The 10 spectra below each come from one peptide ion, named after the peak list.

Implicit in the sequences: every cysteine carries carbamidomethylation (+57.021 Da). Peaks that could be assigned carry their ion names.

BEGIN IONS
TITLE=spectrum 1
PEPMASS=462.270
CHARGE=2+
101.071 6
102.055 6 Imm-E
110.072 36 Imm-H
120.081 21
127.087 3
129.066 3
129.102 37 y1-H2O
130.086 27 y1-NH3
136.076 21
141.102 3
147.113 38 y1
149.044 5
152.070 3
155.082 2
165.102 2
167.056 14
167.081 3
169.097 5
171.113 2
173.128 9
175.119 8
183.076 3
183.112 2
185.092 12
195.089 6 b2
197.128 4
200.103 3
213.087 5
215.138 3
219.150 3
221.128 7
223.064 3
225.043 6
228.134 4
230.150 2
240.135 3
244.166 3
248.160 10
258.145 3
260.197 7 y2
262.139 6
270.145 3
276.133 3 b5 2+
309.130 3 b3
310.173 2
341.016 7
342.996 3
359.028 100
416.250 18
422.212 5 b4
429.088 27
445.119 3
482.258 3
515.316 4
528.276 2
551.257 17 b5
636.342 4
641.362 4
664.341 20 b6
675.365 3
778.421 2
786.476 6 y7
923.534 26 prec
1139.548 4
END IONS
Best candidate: HGNLELIK (almost certain, 99%)
Cleavages seen: 7 of 7
Source protein: Small ribosomal subunit protein mS35 (mrps35, Q498P2)
Measured neutral mass: 922.525 Da

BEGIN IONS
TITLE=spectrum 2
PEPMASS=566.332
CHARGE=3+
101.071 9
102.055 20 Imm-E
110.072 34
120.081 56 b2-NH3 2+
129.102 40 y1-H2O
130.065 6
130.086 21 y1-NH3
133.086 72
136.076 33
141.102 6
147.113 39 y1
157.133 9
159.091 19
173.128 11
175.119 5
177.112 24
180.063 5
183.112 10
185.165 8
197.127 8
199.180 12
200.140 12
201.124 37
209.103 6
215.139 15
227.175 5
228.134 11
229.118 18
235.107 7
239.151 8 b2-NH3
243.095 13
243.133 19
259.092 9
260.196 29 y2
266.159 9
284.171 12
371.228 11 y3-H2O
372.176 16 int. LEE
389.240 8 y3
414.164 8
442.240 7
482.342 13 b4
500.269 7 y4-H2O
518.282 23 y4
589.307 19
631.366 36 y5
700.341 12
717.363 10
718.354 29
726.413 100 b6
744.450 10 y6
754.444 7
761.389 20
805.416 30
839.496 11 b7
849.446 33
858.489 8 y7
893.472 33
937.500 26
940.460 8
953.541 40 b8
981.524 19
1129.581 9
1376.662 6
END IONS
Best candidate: VRIIEDLNILEELK (almost certain, 99%)
Cleavages seen: 9 of 13
Source protein: 4-hydroxyphenylpyruvate dioxygenase (hpdb, Q6AZV8)
Measured neutral mass: 1695.974 Da

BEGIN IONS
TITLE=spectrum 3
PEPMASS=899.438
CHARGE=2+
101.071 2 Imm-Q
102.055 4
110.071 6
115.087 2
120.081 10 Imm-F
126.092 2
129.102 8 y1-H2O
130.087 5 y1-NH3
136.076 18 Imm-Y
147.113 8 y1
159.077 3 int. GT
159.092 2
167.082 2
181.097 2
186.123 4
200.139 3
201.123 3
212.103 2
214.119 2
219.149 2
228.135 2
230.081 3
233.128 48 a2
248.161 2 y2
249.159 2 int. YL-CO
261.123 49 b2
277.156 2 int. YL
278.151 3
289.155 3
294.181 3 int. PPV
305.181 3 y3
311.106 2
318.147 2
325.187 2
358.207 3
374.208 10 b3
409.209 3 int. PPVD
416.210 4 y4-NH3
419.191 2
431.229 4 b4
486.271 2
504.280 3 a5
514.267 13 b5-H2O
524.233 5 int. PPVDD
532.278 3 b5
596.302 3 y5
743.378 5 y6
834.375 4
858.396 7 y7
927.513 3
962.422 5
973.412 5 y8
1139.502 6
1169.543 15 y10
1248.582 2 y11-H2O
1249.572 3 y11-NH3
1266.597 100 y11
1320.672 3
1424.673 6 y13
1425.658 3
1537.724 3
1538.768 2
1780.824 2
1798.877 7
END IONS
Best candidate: PYLGTPPVDDFYQGTK (highly likely, 90%)
Cleavages seen: 12 of 15
Measured neutral mass: 1796.861 Da

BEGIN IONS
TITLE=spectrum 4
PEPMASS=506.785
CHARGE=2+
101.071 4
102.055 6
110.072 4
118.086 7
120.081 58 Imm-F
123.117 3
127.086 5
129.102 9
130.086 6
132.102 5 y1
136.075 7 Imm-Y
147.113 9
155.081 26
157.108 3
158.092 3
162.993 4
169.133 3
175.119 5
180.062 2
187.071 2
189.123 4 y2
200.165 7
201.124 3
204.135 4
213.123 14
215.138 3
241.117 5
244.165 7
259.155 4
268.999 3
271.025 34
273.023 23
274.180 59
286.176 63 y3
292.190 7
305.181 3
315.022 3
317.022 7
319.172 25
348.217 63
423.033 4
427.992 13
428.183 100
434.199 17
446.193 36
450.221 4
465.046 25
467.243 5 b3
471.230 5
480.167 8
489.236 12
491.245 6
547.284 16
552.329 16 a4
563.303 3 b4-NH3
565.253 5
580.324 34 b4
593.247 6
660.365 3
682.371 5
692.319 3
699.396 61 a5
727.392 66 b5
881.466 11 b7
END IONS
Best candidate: RFYLFPGL (almost certain, 99%)
Cleavages seen: 5 of 7
Source protein: Caspase b (caspb, Q504J1)
Measured neutral mass: 1011.555 Da

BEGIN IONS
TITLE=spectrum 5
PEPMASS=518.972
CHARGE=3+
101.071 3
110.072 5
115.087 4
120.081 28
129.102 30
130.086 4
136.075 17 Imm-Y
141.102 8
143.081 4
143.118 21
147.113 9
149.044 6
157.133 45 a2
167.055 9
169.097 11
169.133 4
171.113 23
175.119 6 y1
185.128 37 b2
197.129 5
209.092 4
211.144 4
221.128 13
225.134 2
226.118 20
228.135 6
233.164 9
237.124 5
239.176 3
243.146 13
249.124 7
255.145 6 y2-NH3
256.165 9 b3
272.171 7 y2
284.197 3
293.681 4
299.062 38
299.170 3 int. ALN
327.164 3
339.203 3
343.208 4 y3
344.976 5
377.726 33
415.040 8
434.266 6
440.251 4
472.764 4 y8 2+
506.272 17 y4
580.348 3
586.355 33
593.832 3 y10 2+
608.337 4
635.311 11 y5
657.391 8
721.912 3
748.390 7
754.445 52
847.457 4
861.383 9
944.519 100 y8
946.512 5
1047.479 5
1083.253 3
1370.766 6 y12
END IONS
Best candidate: LAALNKPVLEYAPR (almost certain, 99%)
Cleavages seen: 9 of 13
Source protein: Actinodin2 (and2, A9JRX1)
Measured neutral mass: 1553.894 Da

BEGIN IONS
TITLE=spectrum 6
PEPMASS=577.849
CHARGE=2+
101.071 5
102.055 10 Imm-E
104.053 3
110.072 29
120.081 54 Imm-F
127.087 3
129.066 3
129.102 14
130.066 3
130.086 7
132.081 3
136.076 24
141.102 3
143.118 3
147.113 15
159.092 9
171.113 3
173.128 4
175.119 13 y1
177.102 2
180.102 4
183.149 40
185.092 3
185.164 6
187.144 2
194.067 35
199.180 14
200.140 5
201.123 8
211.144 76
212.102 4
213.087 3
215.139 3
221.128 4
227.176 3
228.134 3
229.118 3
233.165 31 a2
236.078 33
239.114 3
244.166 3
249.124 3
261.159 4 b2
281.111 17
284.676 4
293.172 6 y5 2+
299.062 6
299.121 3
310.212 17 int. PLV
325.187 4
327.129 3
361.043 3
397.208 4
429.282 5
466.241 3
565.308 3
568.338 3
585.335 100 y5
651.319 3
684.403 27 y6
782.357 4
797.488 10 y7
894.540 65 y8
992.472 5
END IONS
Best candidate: FIPLVPIAER (almost certain, 99%)
Cleavages seen: 5 of 9
Source protein: Contactin-1a (cntn1a, Q8AXZ4)
Measured neutral mass: 1153.683 Da

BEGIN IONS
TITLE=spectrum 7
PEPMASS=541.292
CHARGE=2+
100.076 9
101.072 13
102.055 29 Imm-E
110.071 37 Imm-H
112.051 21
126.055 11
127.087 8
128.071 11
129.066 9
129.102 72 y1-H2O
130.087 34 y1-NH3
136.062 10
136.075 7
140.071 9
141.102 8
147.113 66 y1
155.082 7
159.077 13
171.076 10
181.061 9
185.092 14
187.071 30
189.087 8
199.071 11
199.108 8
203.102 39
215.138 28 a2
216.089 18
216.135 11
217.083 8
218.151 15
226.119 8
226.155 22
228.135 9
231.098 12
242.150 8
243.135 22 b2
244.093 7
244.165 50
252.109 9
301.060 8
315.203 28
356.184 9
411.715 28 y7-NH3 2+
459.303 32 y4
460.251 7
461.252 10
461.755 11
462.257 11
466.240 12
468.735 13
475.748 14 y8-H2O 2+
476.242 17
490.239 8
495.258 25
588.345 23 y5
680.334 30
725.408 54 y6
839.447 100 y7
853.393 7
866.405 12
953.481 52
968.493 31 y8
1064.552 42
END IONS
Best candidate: LENHEGVRK (almost certain, 99%)
Cleavages seen: 6 of 8
Source protein: Pyruvate kinase (pkmb, A0A8M2BA79)
Measured neutral mass: 1080.569 Da

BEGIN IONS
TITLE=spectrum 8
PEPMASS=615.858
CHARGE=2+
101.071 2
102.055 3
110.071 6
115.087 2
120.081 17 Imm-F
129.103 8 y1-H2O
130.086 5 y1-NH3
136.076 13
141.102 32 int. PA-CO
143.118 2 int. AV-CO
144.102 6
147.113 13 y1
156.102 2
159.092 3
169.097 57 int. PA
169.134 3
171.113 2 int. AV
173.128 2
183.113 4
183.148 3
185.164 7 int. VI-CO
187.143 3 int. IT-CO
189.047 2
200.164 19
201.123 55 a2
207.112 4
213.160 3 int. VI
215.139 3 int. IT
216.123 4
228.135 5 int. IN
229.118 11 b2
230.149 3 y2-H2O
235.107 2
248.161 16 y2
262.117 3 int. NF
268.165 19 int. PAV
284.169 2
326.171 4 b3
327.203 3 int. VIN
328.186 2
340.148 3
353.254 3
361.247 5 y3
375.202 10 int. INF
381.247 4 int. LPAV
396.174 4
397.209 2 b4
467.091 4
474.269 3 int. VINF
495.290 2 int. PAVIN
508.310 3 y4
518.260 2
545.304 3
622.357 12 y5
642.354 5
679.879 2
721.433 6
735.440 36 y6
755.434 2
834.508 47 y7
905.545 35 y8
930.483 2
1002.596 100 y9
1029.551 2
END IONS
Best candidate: DLPAVINFITK (almost certain, 99%)
Cleavages seen: 9 of 10
Source protein: Lipase (lipf, Q7ZTR9)
Measured neutral mass: 1229.701 Da

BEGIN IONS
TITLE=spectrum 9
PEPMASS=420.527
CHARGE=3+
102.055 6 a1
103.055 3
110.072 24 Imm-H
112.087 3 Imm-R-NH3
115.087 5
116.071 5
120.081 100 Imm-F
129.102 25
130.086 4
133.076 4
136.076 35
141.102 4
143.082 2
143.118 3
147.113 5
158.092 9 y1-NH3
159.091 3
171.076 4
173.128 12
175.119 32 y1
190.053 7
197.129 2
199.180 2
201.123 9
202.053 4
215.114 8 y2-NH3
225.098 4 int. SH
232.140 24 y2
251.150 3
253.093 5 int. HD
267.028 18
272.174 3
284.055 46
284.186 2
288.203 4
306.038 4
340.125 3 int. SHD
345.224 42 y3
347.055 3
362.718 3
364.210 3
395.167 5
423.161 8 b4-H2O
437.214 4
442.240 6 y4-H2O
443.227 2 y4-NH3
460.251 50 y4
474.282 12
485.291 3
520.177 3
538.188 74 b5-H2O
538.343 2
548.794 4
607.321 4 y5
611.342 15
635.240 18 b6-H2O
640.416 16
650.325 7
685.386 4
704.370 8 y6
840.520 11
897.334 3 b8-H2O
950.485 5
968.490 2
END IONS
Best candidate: ESSHDPFDLGR (almost certain, 99%)
Cleavages seen: 6 of 10
Source protein: Reticulon (rtn1a, Q4G5V7)
Measured neutral mass: 1258.559 Da

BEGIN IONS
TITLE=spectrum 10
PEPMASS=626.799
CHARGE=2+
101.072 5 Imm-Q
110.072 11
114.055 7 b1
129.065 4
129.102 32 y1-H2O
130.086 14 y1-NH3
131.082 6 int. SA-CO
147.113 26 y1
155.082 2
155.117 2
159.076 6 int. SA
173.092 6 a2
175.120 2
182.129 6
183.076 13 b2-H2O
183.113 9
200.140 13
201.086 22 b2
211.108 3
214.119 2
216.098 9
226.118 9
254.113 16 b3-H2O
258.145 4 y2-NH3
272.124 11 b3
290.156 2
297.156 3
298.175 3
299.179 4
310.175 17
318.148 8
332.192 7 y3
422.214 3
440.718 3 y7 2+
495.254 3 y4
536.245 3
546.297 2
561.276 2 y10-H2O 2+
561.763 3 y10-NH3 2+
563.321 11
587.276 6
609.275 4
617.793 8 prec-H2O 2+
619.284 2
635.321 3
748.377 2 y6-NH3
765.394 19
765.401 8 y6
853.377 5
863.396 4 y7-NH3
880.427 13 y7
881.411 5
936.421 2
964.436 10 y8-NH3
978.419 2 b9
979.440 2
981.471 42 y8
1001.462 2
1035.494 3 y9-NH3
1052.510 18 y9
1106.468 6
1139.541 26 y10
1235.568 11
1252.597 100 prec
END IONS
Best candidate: (+42.01)-ASATDNRYGQK (almost certain, 99%)
Cleavages seen: 9 of 10
Source protein: Ras-related protein Rab-3 (rab3ab, Q5RGB5)
Measured neutral mass: 1251.583 Da

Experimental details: The sample was taken from Danio rerio. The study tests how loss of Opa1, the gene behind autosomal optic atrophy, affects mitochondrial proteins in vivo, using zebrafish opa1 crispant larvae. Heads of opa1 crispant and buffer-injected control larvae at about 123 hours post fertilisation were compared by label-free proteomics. enzyme=trypsin. The mass spectrometer used for acquisition was Q Exactive. Peaks come from MaxQuant's processed lists, in which most multiply charged fragments are given as 1+.